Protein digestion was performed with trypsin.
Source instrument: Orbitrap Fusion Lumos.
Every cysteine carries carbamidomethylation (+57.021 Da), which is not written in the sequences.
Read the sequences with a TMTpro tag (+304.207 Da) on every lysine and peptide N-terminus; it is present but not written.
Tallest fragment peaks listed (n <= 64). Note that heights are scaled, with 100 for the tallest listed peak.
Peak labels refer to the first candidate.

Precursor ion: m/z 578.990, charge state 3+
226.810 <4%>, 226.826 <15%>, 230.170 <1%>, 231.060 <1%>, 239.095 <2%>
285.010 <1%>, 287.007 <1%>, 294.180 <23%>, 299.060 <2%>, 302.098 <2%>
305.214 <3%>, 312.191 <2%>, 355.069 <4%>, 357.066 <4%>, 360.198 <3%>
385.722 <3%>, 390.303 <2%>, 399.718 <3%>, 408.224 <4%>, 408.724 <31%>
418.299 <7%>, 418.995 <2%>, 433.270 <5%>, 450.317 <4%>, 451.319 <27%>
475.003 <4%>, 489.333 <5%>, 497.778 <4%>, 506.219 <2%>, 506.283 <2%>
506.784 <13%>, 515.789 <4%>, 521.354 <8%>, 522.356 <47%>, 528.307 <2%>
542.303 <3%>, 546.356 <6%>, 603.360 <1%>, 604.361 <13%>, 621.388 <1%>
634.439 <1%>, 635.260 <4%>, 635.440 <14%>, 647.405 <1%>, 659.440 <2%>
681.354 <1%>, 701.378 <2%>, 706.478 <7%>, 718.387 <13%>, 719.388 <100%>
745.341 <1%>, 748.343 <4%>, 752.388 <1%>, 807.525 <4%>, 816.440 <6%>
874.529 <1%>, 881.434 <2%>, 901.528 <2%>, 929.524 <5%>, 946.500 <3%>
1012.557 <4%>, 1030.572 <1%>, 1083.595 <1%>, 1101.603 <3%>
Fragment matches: 305.214 is intact tag, 433.270 is b1, 506.219 is y4, 546.356 is b2, 635.260 is y5, 659.440 is b3, 748.343 is y6, 874.529 is b5
Best hit: QILTNIIQ[Deamidated]SEDR (prob. 85%)
PTMs: deamidation on Q8 | Formula: C68[13C]7H128N18[15N]2O26 | Calculated monoisotopic mass: 1733.9484 Da | Matched intensity: 6% | Backbone bonds with an ion: 7 of 11 | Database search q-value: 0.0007 | Observed mass: 1733.948 Da | Residues whose order the peaks leave open: T4-N5, S9-R12